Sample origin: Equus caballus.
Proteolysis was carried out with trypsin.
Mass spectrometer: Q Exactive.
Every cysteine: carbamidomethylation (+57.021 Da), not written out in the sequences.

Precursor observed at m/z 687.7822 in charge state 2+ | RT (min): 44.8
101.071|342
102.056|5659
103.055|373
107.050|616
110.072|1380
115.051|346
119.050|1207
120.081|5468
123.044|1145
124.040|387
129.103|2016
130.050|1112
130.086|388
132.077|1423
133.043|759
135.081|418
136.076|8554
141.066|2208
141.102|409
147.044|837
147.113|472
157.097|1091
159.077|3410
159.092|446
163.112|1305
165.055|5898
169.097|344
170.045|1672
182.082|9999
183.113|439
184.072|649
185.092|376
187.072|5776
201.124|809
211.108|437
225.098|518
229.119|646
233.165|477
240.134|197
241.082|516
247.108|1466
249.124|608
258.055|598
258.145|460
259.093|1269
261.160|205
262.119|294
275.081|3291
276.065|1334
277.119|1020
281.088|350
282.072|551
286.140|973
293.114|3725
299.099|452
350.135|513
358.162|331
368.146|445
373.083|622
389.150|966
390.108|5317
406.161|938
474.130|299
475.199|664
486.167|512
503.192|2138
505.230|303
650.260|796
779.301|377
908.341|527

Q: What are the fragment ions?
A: y1+ 182.082; y3+ 368.146; b2+ 275.081; b3+ 390.108; b4+ 503.192; b5+ 650.260; b6+ 779.301; b7+ 908.341; y2-H2O+ 293.114; y3-H2O+ 350.135; b2-NH3+ 258.055; b3-NH3+ 373.083; b4-NH3+ 486.167; a4+ 475.199; internal-VG-CO 129.103; internal-VG 157.097; internal-GE-CO 159.077; internal-GE 187.072; internal-DL-CO 201.124; internal-DL 229.119; internal-LF-CO 233.165; internal-EE-H2O 241.082; internal-FE-CO 249.124; internal-EE 259.093; internal-LF 261.160; internal-CD 276.065; internal-FE 277.119; internal-EVG 286.140; internal-EEV 358.162; internal-CDL 389.150; internal-FEE 406.161; internal-DLFE 505.230; immonium E 102.056; immonium F 120.081; immonium C(cam) 133.043; immonium Y 136.076

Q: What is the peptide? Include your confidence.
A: NCDLFEEVGEY
Conf.: 0.99